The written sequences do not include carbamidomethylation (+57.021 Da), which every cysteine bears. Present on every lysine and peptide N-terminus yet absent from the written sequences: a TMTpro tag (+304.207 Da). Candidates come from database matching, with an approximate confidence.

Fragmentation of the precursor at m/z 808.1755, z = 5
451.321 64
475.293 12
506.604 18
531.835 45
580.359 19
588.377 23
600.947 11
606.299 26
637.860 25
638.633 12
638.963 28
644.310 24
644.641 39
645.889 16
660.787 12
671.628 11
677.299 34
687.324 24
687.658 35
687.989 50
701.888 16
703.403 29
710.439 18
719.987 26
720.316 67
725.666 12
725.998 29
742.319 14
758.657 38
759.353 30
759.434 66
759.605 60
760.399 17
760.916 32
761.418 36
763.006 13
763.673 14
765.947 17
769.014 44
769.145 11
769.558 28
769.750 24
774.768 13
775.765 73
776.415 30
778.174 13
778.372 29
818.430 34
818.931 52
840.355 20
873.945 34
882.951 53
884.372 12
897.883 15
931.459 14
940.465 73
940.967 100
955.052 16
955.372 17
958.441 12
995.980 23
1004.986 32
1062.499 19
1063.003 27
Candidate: KNHGNDQDS[+79.9663]DNDEDEDDDDIIDRNIK
Confidence: firm
Modifications: phosphorylation on S9; Mass error: +0.6 ppm; Explained intensity: 43%; Bonds covered: 15 of 25; From protein: phosphatidate phosphatase (PF3D7_0303200, O77317); Protein positions: 201-226; Measured neutral mass: 4035.841 Da; Order taken from the database: K1-D6, S9-N11, D22-I25
Ion assignments:
451.321 64 y1
475.293 12 y5(2+)
506.604 18 b8(3+)
531.835 45 y6(2+)
580.359 19 ?
588.377 23 y7(2+)
600.947 11 ?
606.299 26 ?
637.860 25 b6(2+)
638.633 12 b11(3+)
638.963 28 ?
644.310 24 ?
644.641 39 ?
645.889 16 y8(2+)
660.787 12 ?
671.628 11 ?
677.299 34 ?
687.324 24 ?
687.658 35 ?
687.989 50 ?
701.888 16 b7(2+)
703.403 29 y9(2+)
710.439 18 ?
719.987 26 b13(3+)
720.316 67 ?
725.666 12 ?
725.998 29 ?
742.319 14 ?
758.657 38 ?
759.353 30 ?
759.434 66 ?
759.605 60 ?
760.399 17 ?
760.916 32 y10(2+)
761.418 36 y10(2+)+i
763.006 13 ?
763.673 14 ?
765.947 17 ?
769.014 44 ?
769.145 11 ?
769.558 28 ?
769.750 24 ?
774.768 13 ?
775.765 73 ?
776.415 30 ?
778.174 13 ?
778.372 29 ?
818.430 34 y11(2+)
818.931 52 y11(2+)+i
840.355 20 ?
873.945 34 y12-H2O(2+)
882.951 53 y12(2+)
884.372 12 ?
897.883 15 ?
931.459 14 y13-H2O(2+)
940.465 73 y13(2+)
940.967 100 y13(2+)+i
955.052 16 ?
955.372 17 ?
958.441 12 ?
995.980 23 y14-H2O(2+)
1004.986 32 y14(2+)
1062.499 19 y15(2+)
1063.003 27 y15(2+)+i

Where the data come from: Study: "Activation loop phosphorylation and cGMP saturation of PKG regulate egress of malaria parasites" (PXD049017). The biological source of the sample is Plasmodium falciparum 3D7. Sample conditions: strain: 3D7; material: schizonts; treatment: compound 2 for 2 h then washout for 15 min; extract: phosphopeptides (SMOAC TiO2 and Fe-NTA), high pH reversed-phase fraction; tmt mix: PKG-GFP control, pkg T695A and pkg T695E lines (rapamycin treated), 3 biological x 2 technical replicates; fraction: 4. Digestion protease: trypsin. The mass spectrometer used was Orbitrap Eclipse, with CID as the fragmentation method.